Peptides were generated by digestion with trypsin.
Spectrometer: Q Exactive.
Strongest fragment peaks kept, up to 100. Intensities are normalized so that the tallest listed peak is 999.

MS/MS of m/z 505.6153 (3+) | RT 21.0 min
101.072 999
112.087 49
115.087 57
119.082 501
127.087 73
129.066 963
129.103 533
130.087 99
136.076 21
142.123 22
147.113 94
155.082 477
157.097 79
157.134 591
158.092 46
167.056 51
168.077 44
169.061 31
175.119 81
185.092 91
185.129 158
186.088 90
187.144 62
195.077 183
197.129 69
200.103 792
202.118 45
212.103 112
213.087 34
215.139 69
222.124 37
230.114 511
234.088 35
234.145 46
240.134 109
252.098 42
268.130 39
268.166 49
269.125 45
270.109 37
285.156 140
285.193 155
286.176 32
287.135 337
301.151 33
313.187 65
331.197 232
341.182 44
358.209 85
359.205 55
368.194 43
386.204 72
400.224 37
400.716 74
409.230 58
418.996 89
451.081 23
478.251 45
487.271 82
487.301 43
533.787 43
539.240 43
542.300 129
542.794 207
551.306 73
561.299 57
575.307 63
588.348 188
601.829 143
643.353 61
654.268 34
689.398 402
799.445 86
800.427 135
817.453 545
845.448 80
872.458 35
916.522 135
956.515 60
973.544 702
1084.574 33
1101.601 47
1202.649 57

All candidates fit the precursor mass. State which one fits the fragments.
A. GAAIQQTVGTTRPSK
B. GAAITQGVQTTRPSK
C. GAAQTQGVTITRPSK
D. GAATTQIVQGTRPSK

Answer: B
Matched b and y ions by option: 11 for A, 19 for B, 7 for C and 9 for D.

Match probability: 0.99
Annotation:
a2: 101.072
imm R-NH3: 112.087
b2: 129.066
y1-H2O: 129.103
y1-NH3: 130.087
y1: 147.113
y3-H2O(2+): 157.097
internal-AI-CO: 157.134
internal-QG-CO: 158.092
internal-PS: 185.092
internal-AI: 185.129
internal-QG: 186.088
internal-IT-CO: 187.144
internal-IT-H2O: 197.129
b3: 200.103
internal-TQ-CO: 202.118
internal-TQ-H2O: 212.103
internal-IT: 215.139
internal-TQ: 230.114
y2: 234.145
internal-AIT-H2O: 268.166
internal-TQG-H2O: 269.125
internal-QGV: 285.156
a4: 285.193
internal-AIT: 286.176
internal-TQG: 287.135
b4: 313.187
y3: 331.197
internal-TTR: 359.205
internal-TQGV: 386.204
y7-H2O(2+): 400.224
y7-NH3(2+): 400.716
y7(2+): 409.230
y9(2+): 487.271
y4: 487.301
b6: 542.300
y10-NH3(2+): 542.794
y10(2+): 551.306
y5: 588.348
y11(2+): 601.829
y6: 689.398
y7-H2O: 799.445
y7-NH3: 800.427
y7: 817.453
y8: 916.522
y9-NH3: 956.515
y9: 973.544
y10-NH3: 1084.574
y10: 1101.601
y11: 1202.649